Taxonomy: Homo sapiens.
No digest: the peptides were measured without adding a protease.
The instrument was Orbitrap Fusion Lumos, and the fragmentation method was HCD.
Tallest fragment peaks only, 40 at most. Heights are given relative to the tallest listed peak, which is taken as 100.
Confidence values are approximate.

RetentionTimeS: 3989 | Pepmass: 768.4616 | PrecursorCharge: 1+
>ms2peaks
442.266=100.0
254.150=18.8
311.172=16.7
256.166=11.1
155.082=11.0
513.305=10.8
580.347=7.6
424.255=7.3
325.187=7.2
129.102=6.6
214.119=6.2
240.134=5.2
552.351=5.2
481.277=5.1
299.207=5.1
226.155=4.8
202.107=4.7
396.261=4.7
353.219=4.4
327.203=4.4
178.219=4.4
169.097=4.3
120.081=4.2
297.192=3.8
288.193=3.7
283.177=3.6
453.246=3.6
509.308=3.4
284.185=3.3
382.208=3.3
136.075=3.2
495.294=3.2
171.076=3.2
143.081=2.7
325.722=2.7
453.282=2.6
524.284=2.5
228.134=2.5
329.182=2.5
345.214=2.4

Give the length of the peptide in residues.
9 residues in total.

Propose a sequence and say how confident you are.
{"VGVAPGVGL": "confident, 98%"}

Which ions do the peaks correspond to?
  442.266 y5
  254.150 int(PGV)
  311.172 int(PGVG)
  256.166 b3
  155.082 int(PG)
  513.305 y6
  580.347 b7
  424.255 b5
  325.187 int(GVAP)
  129.102 a2
  214.119 int(GVG)
  552.351 a7
  481.277 b6
  299.207 a4
  396.261 a5
  327.203 b4
  169.097 int(AP)
  288.193 y3
  453.282 a6
  228.134 int(GVA)
  345.214 y4

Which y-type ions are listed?
y3, y4, y5 and y6.